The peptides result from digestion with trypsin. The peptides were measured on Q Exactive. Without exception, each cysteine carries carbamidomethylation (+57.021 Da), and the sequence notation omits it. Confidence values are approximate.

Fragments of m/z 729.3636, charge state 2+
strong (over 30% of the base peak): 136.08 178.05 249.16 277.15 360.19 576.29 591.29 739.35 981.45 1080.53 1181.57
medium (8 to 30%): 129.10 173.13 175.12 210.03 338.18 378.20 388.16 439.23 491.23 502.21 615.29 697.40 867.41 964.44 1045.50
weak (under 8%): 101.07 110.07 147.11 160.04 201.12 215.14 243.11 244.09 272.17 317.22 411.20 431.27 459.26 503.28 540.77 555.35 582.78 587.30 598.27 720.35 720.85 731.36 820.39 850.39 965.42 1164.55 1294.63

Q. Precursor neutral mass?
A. By the relation M = (m/z − 1.00728) × 2, M is 1456.713 Da.

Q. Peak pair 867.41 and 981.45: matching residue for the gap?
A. Difference 114.04, in line with asparagine (N) (residue mass 114.04).

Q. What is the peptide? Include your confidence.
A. YLTVNQYHTYR (99%)

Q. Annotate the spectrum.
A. y(1) (175.12), y(2) (338.18), y(3) (439.23), y(4) (576.29), y(5) (739.35), y(6) (867.41), y(7) (981.45), y(7) 2+ (491.23), y(8) (1080.53), y(8) 2+ (540.77), y(9) (1181.57), y(9) 2+ (591.29), b(2) (277.15), b(3) (378.20), y(6)-NH3 (850.39), y(7)-NH3 (964.44), y(9)-NH3 (1164.55), y(9)-NH3 2+ (582.78), b(3)-H2O (360.19), b(4)-H2O (459.26), a(2) (249.16), precursor-H2O 2+ (720.35), precursor-NH3 2+ (720.85), internal TV-CO (173.13), internal TV (201.12), internal LT (215.14), internal NQ (243.11), imm. Q (101.07), imm. H (110.07), imm. Y (136.08)

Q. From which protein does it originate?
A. Cytochrome P450 (RAM_03150, A0A9R0NR61), residues 277 to 287.